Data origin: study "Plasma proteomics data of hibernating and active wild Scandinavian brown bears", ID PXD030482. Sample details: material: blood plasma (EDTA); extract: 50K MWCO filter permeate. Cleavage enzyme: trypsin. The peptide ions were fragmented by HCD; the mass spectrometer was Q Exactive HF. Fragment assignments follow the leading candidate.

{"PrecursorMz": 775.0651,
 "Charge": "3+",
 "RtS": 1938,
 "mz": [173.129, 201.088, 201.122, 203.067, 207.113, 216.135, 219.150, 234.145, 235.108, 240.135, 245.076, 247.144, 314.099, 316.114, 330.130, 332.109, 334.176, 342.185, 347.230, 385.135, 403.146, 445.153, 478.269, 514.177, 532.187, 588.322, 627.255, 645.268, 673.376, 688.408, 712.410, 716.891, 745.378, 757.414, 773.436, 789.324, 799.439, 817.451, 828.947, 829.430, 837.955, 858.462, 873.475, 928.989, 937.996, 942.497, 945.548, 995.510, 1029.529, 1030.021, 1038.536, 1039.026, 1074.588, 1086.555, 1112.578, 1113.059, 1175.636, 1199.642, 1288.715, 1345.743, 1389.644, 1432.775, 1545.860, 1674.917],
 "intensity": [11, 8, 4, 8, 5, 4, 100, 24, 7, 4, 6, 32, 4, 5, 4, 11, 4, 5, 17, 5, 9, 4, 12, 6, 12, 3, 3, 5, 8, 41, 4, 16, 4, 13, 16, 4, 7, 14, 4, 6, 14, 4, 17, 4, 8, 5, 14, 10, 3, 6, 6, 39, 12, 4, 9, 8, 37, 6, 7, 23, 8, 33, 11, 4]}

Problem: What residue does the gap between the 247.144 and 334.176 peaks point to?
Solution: The separation is 87.032, consistent with serine (S) at residue mass 87.032.

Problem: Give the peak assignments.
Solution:
mz,ion
219.150,a(2)
688.408,y(6)
1039.026,y(19)(2+)
1175.636,y(10)
1432.775,y(13)
247.144,b(2)
234.145,y(2)
1345.743,y(12)
873.475,y(16)(2+)
347.230,y(3)
773.436,y(14)(2+)
716.891,y(13)(2+)
945.548,y(8)
817.451,y(7)
837.955,y(15)(2+)
478.269,y(4)
1074.588,y(9)
332.109,int(SN(deam)E)
1545.860,y(14)
173.129,int(LS-28)
995.510,y(18)(2+)
403.146,int(SN(deam)EA)
201.088,int(EA)
937.996,y(17)(2+)
203.067,int(SN(deam))
673.376,y(12)(2+)
799.439,y(7)-18
1288.715,y(11)
235.108,int(FS)
245.076,int(N(deam)E)
1030.021,y(19)-18(2+)
316.114,int(N(deam)EA)
207.113,int(FS-28)
342.185,int(PLM)
334.176,b(3)
216.135,y(2)-18
928.989,y(17)-18(2+)
1674.917,y(15)
330.130,int(EAE)
201.122,int(LS)
828.947,y(15)-18(2+)
314.099,int(SN(deam)E-18)
588.322,y(10)(2+)

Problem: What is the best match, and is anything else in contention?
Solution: VFSN(deam)EAELSGITEKEPLMLSK
Match probability: 99%
Also possible: none close

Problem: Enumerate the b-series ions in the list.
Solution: b2 and b3.

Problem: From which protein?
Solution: Alpha-1-antitrypsin-like (SERPINA1, A0A452TBW8, Ursus maritimus), residues 338 to 358 (not unique: other genes encoding it, 1).

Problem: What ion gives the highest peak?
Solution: At m/z 219.150: a(2), corresponding to the first 2 residues (VF), charge 1+, minus CO.

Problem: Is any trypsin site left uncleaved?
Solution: It contains 1, located after K14.